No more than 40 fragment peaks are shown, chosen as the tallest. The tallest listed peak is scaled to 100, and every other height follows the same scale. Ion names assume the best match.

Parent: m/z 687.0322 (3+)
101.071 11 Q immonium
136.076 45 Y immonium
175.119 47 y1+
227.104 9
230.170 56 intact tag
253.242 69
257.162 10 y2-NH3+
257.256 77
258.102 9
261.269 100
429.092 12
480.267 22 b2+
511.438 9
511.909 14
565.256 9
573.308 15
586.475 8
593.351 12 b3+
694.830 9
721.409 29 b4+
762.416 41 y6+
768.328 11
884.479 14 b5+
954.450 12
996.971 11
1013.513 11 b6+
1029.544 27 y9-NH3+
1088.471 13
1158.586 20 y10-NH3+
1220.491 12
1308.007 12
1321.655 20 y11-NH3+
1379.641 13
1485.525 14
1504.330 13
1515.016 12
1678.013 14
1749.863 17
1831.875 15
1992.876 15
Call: (tmt)-SYIQYEGARPEYVVR
Probability correct: 0.99
Lower-ranked matches: nothing close
Elemental formula: C91[13C]4H144N23[15N]O27
Theoretical neutral mass: 2058.0737 Da
Matched intensity: 41%
From protein: Uncharacterized protein (MGAL_10B008643, A0A8B6CSX2)
Protein positions: 204-218

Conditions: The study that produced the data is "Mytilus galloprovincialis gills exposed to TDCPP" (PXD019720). Biological source: Mytilus galloprovincialis. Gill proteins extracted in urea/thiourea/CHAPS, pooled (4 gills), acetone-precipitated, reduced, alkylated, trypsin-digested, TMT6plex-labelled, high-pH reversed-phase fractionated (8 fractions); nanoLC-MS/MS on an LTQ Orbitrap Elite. Experimental condition: run type: fraction series; material: gills; mixed conditions: control, solvent control (acetone) and TDCPP 10 µg/L at 7 and 28 days; extract: high pH reversed-phase peptide fraction; fraction: fraction 3. The protease used was trypsin. Acquisition instrument: LTQ Orbitrap Elite.